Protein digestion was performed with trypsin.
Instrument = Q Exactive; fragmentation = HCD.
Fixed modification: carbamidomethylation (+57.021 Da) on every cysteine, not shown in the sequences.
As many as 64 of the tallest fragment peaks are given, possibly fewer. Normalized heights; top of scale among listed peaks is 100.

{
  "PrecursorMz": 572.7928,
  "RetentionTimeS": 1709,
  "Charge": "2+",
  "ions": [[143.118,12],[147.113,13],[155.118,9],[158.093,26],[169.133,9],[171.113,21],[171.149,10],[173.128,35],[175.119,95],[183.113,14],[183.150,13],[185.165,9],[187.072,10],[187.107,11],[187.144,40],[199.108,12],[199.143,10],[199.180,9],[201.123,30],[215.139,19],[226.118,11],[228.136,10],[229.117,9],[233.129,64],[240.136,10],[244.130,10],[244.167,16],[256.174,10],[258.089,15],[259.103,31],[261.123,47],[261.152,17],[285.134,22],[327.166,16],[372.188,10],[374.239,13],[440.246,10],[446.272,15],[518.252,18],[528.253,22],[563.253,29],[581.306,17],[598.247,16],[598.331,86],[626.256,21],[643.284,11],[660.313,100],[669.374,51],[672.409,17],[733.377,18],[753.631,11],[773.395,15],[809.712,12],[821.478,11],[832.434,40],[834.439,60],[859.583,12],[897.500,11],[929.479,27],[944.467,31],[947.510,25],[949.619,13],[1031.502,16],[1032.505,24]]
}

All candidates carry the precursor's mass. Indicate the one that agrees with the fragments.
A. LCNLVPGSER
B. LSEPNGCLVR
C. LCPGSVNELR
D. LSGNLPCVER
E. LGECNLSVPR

Answer: D

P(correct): 99%
Matched peaks:
mz,ion
175.119,y1
563.253,y4
660.313,y5
773.395,y6
944.467,y8
1031.502,y9
201.123,b2
372.188,b4
158.093,y1-NH3
643.284,y5-NH3
183.113,b2-H2O
240.136,b3-H2O
173.128,a2
259.103,internal SGN